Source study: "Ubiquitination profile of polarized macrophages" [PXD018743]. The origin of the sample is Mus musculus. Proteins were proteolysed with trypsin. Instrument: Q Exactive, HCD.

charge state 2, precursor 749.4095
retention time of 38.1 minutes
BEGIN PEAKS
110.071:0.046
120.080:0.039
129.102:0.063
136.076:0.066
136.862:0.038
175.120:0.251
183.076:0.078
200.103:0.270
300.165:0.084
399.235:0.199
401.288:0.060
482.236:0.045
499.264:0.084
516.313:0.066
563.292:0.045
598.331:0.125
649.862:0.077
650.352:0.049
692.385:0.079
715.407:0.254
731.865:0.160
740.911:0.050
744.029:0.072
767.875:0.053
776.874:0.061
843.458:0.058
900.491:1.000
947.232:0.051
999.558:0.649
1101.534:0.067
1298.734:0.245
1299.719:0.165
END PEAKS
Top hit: AQGK[GG]VGQAQDILR
Match confidence: 0.99
Runners-up: nothing close
Calculated monoisotopic mass: 1496.8059 Da
Error: -1.0 ppm
Share of listed intensity explained: 70%
Cleavages seen: 7 of 12
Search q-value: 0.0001
Protein match: Docking protein 1 (Dok1, P97465)
Order not shown by the fragments: A1-Q2, G3-K4, G6-Q7, A8-Q9
Peak assignments: y8 (900.491), y9 (999.558), b2 (200.103), y6 (715.407), y1 (175.120), int. GK[GG]V (399.235), b5 (598.331), b4 (499.264), int. GK[GG] (300.165), b2-NH3 (183.076), y11(2+) (649.862), y4 (516.313), y3 (401.288), b4-NH3 (482.236)